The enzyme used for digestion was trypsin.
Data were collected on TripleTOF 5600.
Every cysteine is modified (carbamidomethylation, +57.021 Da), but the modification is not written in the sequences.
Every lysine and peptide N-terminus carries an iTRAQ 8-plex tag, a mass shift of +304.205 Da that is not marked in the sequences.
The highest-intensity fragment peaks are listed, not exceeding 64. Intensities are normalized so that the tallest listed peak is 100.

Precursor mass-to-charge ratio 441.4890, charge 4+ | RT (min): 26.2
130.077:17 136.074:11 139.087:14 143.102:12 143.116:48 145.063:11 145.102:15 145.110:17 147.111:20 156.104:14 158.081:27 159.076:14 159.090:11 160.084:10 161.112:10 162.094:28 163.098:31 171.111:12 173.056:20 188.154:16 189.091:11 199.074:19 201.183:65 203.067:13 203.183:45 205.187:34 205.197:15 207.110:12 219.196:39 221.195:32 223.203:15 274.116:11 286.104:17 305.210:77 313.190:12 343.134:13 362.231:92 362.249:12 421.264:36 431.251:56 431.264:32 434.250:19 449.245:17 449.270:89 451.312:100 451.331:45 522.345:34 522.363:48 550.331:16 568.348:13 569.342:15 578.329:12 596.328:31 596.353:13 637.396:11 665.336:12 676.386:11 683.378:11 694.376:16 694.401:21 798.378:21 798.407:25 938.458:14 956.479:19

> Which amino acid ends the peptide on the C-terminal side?
K = lysine.

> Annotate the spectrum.
| m/z | ion |
|---|---|
| 362.23 | b(1) |
| 421.26 | a(2) |
| 431.25 | b(2)-H2O |
| 449.27 | b(2) |
| 451.31 | y(1) |
| 522.36 | y(2) |
| 568.35 | a(3) |
| 578.33 | b(3)-H2O |
| 596.33 | b(3) |
| 637.40 | y(3) |
| 676.39 | y(4)-H2O |
| 683.38 | b(4) |
| 694.40 | y(4) |
| 798.41 | b(5) |
| 938.46 | b(7)-H2O |
| 956.48 | b(7) |

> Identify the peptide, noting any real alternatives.
GSFSDTGLGDAK
Est. probability: 99%
Other possibilities: n/a

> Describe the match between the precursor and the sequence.
Theory gives m/z 441.4912; the error is then -5.1 ppm.